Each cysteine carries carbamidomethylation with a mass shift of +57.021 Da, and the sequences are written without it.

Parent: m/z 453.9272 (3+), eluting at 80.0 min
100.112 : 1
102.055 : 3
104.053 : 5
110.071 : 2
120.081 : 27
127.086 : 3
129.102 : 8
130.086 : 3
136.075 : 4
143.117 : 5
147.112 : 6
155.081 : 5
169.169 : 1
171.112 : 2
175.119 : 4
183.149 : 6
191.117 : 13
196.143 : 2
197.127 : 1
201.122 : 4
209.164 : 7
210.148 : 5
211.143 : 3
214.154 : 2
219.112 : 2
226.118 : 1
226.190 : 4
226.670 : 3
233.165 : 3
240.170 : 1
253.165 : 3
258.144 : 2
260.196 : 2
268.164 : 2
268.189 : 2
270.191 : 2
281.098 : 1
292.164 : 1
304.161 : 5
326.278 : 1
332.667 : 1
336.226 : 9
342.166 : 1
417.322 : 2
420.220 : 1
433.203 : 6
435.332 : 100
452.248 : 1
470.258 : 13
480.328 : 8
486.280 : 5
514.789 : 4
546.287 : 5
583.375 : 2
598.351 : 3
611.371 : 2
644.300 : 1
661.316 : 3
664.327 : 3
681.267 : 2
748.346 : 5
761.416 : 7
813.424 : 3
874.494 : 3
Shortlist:
* AFIGPIYKPPEK: near certain, 99%
Modified residues: none
Molecular formula: C67H102N14O16
Calculated monoisotopic mass: 1358.7598 Da
Matched intensity: 29%
Bonds covered: 7 of 11
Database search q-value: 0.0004
From protein: NEDD4-binding protein 2-like 2 (N4bp2l2, Q8JZS6)
Protein positions: 121-132
Neutral mass: 1358.760 Da
Order taken from the database: A1-F2, G4-P5, P9-E11
Fragment annotation:
100.112 : 1 [none]
102.055 : 3 [E immonium]
104.053 : 5 [none]
110.071 : 2 [none]
120.081 : 27 [F immonium]
127.086 : 3 [none]
129.102 : 8 [y1-H2O+]
130.086 : 3 [y1-NH3+]
136.075 : 4 [Y immonium]
143.117 : 5 [none]
147.112 : 6 [y1+]
155.081 : 5 [none]
169.169 : 1 [none]
171.112 : 2 [none]
175.119 : 4 [none]
183.149 : 6 [none]
191.117 : 13 [a2+]
196.143 : 2 [none]
197.127 : 1 [none]
201.122 : 4 [none]
209.164 : 7 [none]
210.148 : 5 [none]
211.143 : 3 [none]
214.154 : 2 [none]
219.112 : 2 [b2+]
226.118 : 1 [none]
226.190 : 4 [none]
226.670 : 3 [none]
233.165 : 3 [none]
240.170 : 1 [none]
253.165 : 3 [none]
258.144 : 2 [y2-H2O+]
260.196 : 2 [none]
268.164 : 2 [IGP internal]
268.189 : 2 [none]
270.191 : 2 [none]
281.098 : 1 [none]
292.164 : 1 [none]
304.161 : 5 [none]
326.278 : 1 [none]
332.667 : 1 [none]
336.226 : 9 [none]
342.166 : 1 [none]
417.322 : 2 [none]
420.220 : 1 [none]
433.203 : 6 [none]
435.332 : 100 [none]
452.248 : 1 [y4-H2O+]
470.258 : 13 [y4+]
480.328 : 8 [none]
486.280 : 5 [none]
514.789 : 4 [y9++]
546.287 : 5 [none]
583.375 : 2 [none]
598.351 : 3 [y5+]
611.371 : 2 [none]
644.300 : 1 [none]
661.316 : 3 [none]
664.327 : 3 [none]
681.267 : 2 [none]
748.346 : 5 [none]
761.416 : 7 [y6+]
813.424 : 3 [none]
874.494 : 3 [y7+]
Likely also present: LRPLMSDLEER/3 at m/z 453.57, with y1+ 175.119, b2+ 270.191, y2+ 304.161, y3+ 433.203, b4+ 480.328, y4+ 546.287, b5+ 611.371, y5+ 661.316, y6+ 748.346, b7+ 813.424

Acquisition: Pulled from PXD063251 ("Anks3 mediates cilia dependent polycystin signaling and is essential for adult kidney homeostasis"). In terms of species, the sample is from Mus musculus. Conditions of this sample: strain: Pkd1 flox/flox; Pax8rtTA; TetOCre; material: primary kidney cell culture; extract: anti-Anks3 immunoprecipitate, 75 kDa gel band. Protein cleavage by trypsin. Tandem mass spectra were obtained on Q Exactive Plus.